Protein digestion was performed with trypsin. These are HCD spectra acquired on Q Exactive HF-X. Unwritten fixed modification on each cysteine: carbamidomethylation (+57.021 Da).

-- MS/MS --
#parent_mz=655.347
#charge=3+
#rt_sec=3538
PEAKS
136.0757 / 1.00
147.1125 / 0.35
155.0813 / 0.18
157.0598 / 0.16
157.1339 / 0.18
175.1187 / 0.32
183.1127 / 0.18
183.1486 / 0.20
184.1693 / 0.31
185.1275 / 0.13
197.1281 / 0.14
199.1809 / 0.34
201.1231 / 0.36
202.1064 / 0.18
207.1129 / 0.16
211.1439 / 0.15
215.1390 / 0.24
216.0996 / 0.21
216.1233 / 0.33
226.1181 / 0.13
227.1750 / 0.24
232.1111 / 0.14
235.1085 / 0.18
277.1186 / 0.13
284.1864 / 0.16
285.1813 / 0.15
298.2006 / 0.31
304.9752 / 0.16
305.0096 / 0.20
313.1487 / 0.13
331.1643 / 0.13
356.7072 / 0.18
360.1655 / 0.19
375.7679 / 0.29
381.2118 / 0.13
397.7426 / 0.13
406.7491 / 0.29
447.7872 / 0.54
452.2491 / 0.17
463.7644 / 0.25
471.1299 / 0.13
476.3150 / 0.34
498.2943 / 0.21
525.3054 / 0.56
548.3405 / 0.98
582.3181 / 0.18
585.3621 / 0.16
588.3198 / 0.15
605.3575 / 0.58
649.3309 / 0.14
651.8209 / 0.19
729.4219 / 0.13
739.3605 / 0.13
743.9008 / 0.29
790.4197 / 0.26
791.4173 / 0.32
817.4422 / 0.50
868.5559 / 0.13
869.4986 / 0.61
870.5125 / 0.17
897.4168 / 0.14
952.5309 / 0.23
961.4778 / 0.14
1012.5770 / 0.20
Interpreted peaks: y1+ 147.1125; b3-H2O+ 313.1487; b3+ 331.1643; y3+ 381.2118; y4+ 452.2491; parent-H2O+++ 649.3309; b11++ 651.8209; y13++ 743.9008; y14++ 817.4422; b8+ 961.4778
First choice: SDKFTERPLNNPIASFK (prob. 0.90)
PTMs: none; Chemical formula: C88H138N24O27; Matched intensity: 13%; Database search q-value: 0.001; Order taken from the database: S1-K3, T5-P8, L9-N11, P12-I13, S15-F16